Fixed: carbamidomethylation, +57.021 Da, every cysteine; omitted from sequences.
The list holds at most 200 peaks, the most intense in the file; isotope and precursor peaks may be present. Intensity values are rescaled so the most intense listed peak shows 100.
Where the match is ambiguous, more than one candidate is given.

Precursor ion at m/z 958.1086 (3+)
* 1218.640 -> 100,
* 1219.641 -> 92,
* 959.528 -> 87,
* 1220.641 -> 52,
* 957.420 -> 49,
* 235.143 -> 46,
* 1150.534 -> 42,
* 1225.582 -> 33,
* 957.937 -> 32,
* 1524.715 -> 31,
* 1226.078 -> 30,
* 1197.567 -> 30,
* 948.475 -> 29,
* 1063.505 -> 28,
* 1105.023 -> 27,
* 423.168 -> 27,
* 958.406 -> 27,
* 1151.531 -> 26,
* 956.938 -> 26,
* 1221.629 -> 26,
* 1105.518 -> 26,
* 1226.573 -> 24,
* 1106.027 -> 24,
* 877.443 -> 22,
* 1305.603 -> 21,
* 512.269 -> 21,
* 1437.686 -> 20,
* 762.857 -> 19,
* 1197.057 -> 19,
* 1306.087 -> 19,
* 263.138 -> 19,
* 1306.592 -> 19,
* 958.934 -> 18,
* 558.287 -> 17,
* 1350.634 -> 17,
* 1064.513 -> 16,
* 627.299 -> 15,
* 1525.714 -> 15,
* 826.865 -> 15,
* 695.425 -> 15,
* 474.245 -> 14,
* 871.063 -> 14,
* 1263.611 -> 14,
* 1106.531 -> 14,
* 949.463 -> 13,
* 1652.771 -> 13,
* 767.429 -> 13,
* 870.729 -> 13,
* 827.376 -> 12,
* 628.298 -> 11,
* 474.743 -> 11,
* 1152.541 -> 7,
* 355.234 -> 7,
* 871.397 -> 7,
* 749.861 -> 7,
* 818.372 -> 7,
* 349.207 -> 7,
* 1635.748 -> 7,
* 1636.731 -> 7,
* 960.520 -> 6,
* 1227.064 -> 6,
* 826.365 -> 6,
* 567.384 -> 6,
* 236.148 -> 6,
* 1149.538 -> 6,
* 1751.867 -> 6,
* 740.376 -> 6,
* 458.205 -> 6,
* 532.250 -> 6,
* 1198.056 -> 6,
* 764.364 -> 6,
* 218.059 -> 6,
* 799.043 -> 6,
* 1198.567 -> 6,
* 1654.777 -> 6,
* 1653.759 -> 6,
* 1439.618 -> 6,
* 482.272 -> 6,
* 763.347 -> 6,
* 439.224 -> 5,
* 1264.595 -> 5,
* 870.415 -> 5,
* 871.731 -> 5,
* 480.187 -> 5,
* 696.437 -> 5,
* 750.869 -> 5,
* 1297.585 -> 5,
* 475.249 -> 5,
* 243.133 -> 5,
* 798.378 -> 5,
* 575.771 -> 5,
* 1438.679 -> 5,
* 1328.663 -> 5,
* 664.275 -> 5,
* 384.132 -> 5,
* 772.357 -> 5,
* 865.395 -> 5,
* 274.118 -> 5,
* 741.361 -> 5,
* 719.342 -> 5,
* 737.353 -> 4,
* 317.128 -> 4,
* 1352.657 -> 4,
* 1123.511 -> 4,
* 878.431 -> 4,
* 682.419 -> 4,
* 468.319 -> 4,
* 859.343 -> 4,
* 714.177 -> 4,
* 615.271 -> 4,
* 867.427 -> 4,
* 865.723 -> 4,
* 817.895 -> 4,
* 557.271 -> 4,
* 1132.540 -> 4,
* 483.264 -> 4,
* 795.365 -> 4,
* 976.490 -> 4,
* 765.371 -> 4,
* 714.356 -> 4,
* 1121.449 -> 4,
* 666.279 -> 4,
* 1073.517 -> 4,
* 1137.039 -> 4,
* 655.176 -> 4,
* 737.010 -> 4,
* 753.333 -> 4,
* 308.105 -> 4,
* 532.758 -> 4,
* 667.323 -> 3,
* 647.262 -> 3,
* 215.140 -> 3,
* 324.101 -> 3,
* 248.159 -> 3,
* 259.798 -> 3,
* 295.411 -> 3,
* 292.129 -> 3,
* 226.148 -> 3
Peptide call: VYCGPSPSCLVQSSSLSN[Deamidated]AHIDYTTK [99%]
PTMs: deamidation on N18
Chemical formula: C122H190N32O44S2
Monoisotopic mass: 2871.3055 Da
Precursor mass error: -0.5 ppm
Explained intensity: 48%
Cleavages seen: 19 of 25
Organism: Homo sapiens
Observed mass: 2871.304 Da
Ion assignments: int CG 218.059 | a2 235.143 | a2 isotope 236.148 | y2 248.159 | b2 263.138 | int CL 274.118 | int YC 324.101 | y3 349.207 | b3 423.168 | y7++ 439.224 | int PSCL 458.205 | b4 480.187 | y4 512.269 | y9++ 532.250 | int PSCLV 557.271 | y10++ 575.771 | y5 627.299 | y5 isotope 628.298 | b6 664.275 | y12-NH3++ 667.323 | y13++ 719.342 | y6 740.376 | y14++ 762.857 | y15-H2O++ 817.895 | y15-NH3++ 818.372 | y16-H2O++ 867.427 | y24+++ 870.729 | y24+++ isotope 871.063 | y24+++ 2nd isotope 871.397 | y24+++ 3rd isotope 871.731 | y7 877.443 | y8 948.475 | y9 1063.505 | y9 isotope 1064.513 | y20++ 1105.023 | y20++ isotope 1105.518 | y20++ 2nd isotope 1106.027 | y20++ 3rd isotope 1106.531 | b10 1121.449 | b21++ 1123.511 | y10-H2O 1132.540 | y10 1150.534 | y10 isotope 1151.531 | y10 2nd isotope 1152.541 | y22++ 1197.057 | y22++ isotope 1197.567 | y23++ 1225.582 | y23++ isotope 1226.078 | y23++ 2nd isotope 1226.573 | y23++ 3rd isotope 1227.064 | y11 1263.611 | y24++ 1305.603 | y12 1350.634 | y13 1437.686 | y13 isotope 1438.679 | y14 1524.715 | y14 isotope 1525.714 | y15-NH3 1635.748 | y15 1652.771 | y16 1751.867

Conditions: The sample is from Homo sapiens. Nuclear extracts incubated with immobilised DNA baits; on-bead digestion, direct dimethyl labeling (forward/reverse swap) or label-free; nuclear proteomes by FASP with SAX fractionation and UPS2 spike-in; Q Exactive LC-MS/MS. Digestion protease: trypsin. The peptide ions were fragmented by HCD.